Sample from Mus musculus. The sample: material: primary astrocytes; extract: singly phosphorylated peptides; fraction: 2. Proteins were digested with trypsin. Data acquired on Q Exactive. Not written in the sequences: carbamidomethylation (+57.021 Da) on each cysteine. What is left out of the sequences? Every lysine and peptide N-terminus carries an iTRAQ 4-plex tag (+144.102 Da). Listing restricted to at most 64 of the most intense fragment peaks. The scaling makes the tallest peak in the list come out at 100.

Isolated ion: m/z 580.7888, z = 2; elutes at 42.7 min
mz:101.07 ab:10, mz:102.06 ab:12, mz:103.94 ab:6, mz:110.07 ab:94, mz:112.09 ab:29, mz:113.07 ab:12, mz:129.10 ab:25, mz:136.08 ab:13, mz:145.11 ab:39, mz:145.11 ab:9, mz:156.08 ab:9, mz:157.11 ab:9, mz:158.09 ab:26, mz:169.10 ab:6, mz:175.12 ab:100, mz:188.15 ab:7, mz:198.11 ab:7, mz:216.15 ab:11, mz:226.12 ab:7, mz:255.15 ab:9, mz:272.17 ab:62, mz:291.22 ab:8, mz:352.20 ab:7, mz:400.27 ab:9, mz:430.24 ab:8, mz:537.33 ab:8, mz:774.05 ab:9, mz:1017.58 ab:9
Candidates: {"ALAHNGT[Phospho]PR": "99%"}
Theoretical neutral mass: 1159.5621 Da; Precursor mass error: +0.8 ppm; Matched intensity: 72%; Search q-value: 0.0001; From protein: Ras-related GTP-binding protein C (Rragc, Q99K70); Taxon: Mus musculus; Residues whose order the peaks leave open: L2-A3, N5-T7
Fragment ions:
Imm-H 110.07
Imm-R-NH3 112.09
tag ion 145.11
y1-H2O 157.11
y1-NH3 158.09
y1 175.12
a1 188.15
b1 216.15
y2-NH3 255.15
y2 272.17
b3 400.27
b4 537.33